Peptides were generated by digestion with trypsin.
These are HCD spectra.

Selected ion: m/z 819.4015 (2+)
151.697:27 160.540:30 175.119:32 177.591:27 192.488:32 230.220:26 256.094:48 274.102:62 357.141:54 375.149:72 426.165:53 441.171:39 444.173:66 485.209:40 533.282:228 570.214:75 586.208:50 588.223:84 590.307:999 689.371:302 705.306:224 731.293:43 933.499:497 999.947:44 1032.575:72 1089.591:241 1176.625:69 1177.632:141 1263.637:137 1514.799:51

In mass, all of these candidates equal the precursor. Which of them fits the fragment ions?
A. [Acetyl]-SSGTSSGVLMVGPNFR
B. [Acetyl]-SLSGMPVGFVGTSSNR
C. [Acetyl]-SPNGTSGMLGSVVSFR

Choice A ([Acetyl]-SSGTSSGVLMVGPNFR).

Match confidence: 0.99
Labelled peaks: 590.307 y5, 933.499 y8, 689.371 y6, 1089.591 y10, 533.282 y4, 705.306 b8, 1263.637 y12, 588.223 b7-18, 375.149 b4, 1032.575 y9, 1176.625 y11, 444.173 b5-18, 274.102 b3, 357.141 b4-18, 256.094 b3-18, 175.119 y1